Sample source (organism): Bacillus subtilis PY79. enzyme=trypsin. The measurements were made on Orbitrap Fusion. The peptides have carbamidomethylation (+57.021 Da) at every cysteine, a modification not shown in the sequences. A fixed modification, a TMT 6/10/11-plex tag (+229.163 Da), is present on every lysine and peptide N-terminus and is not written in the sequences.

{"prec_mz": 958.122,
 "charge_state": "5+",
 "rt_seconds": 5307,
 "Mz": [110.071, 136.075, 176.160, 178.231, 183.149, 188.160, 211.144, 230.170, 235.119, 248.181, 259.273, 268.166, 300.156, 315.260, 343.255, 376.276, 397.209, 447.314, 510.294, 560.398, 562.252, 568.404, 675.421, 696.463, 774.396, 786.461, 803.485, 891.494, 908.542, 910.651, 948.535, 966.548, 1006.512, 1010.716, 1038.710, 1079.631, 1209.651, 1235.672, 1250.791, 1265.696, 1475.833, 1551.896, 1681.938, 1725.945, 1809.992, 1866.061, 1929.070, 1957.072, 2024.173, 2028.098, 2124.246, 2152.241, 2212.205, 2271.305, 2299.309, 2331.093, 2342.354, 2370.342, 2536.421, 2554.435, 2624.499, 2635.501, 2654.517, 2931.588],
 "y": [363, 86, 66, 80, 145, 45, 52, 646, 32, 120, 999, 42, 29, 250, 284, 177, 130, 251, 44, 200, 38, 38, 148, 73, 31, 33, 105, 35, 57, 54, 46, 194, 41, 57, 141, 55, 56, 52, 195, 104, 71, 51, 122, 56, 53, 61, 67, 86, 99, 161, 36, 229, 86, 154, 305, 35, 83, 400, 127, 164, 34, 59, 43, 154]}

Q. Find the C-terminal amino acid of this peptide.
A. Lysine, written K.

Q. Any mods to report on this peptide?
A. None to report.

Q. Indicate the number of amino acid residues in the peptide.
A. Residue count: 33.

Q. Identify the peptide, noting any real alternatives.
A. IPLKQPDWDKDQFAPSVYDENHPIGEIYQDIAK
Reliability: good

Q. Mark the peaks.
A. 110.071 is imm(H), 136.075 is imm(Y), 183.149 is int(PL-CO), 211.144 is int(PL), 230.170 is intact tag, 235.119 is int(HP), 268.166 is int(PIG), 300.156 is int(IGE), 315.260 is a_1, 343.255 is b_1, 376.276 is y_1, 397.209 is int(PIGE), 447.314 is y_2, 510.294 is int(PIGEI), 560.398 is y_3, 562.252 is int(PSVYD), 568.404 is int(PLK), 675.421 is y_4, 696.463 is int(PLKQ), 774.396 is int(DWDK), 786.461 is y_5-NH3, 803.485 is y_5, 908.542 is int(PLKQPD), 910.651 is b_4, 948.535 is y_6-H2O, 966.548 is y_6, 1010.716 is a_5, 1038.710 is b_5, 1079.631 is y_7, 1250.791 is b_7, 1265.696 is y_9, 1475.833 is y_11, 1551.896 is b_9, 2024.173 is b_11, 2124.246 is a_12, 2152.241 is b_12, 2271.305 is a_13, 2299.309 is b_13, 2342.354 is a_14, 2370.342 is b_14, 2536.421 is b_16-H2O, 2554.435 is b_16, 2635.501 is b_17-H2O, 2931.588 is b_19

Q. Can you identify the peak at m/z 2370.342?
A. m/z 2370.342: b_14, the first 14 residues (IPLKQPDWDKDQFA), charge 1+.